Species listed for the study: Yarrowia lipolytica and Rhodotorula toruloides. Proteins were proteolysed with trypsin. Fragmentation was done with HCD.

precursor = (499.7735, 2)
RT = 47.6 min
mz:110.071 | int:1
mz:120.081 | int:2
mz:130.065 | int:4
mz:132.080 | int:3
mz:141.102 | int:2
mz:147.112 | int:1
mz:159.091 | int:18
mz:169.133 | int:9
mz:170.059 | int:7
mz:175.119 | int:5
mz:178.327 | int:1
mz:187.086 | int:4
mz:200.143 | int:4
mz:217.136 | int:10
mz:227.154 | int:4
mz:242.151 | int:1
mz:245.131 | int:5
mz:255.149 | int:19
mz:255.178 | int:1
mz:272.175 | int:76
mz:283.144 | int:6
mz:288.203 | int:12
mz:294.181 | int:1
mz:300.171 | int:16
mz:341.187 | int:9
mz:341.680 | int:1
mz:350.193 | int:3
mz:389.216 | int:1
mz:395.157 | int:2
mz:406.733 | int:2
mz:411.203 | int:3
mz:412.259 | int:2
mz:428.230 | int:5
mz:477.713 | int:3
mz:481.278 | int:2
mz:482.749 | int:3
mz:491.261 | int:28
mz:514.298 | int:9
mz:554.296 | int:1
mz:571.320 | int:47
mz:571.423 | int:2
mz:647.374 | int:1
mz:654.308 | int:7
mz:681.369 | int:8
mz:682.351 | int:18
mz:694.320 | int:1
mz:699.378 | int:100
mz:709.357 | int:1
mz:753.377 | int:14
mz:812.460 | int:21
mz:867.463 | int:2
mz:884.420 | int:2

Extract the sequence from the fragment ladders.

The precursor at m/z 499.7735 with charge 2+ has a neutral mass of 997.532 Da.

Reading from the C-terminal end, the y series starts at water plus a proton (19.018):
y1 175.119: +156.101 = R
y2 288.203: +113.084 = L/I
y4 514.298: +226.095 = maybe E + P; order not shown
y5 571.320: +57.022 = G
y6 699.378: +128.058 = Q
y7 812.460: +113.082 = L/I
The gap from the last y ion to the whole peptide (MH+) is 186.08, which corresponds to W

The b series goes from the N-terminus, and its starting value is a proton (1.007):
b2 300.171: +299.164 = maybe L/I + W; order not shown
b3 428.230: +128.059 = Q

Putting the steps together: WLQG{226.095}LR. This is not a full sequence. L stands for leucine or isoleucine, which have the same mass.

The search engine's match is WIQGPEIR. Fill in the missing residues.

Gap 226.095 -> PE (226.095)
The peptide's calculated mass is 997.535 Da.

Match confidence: 0.99
Peak assignments:
- y1, 175.119
- y2, 288.203
- y4, 514.298
- y5, 571.320
- y6, 699.378
- y6²⁺, 350.193
- y7, 812.460
- y7²⁺, 406.733
- b2, 300.171
- b3, 428.230
- y5-NH3, 554.296
- y6-H2O, 681.369
- y6-NH3, 682.351
- y6-H2O²⁺, 341.187
- y6-NH3²⁺, 341.680
- b3-NH3, 411.203
- b6-NH3, 694.320
- a2, 272.175
- precursor-NH3²⁺, 491.261
- int. IQ, 242.151
- imm. W, 159.091